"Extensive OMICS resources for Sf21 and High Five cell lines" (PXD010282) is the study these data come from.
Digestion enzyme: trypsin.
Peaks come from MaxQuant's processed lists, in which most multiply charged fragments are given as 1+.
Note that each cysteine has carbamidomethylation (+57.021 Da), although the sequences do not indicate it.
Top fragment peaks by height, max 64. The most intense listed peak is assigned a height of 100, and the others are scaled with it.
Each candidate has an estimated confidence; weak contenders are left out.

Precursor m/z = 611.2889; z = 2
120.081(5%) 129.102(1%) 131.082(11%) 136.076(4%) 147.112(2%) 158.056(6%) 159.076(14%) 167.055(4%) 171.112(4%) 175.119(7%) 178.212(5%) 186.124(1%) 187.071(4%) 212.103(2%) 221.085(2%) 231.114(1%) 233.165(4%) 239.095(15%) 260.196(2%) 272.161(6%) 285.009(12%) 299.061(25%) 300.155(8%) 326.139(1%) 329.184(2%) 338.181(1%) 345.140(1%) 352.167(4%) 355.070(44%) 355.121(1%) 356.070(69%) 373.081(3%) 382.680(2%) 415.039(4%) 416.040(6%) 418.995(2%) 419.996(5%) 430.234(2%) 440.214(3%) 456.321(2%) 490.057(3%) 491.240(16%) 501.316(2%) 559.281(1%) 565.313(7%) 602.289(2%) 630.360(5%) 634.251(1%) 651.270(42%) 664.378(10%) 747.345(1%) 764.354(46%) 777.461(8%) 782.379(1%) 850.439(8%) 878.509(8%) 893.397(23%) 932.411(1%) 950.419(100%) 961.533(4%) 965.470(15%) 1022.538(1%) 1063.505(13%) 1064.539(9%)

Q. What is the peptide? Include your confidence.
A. SALGELCGCVR (secure)

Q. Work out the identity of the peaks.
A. 131.082 a(2), 159.076 b(2), 171.112 internal LG, 175.119 y(1), 187.071 internal GE, 272.161 b(3), 300.155 internal LGE, 326.139 y(5)++, 329.184 b(4), 382.680 y(6)++, 440.214 b(5)-H2O, 491.240 y(4), 602.289 p-H2O++, 651.270 y(5), 764.354 y(6), 893.397 y(7), 932.411 y(8)-H2O, 950.419 y(8), 1063.505 y(9)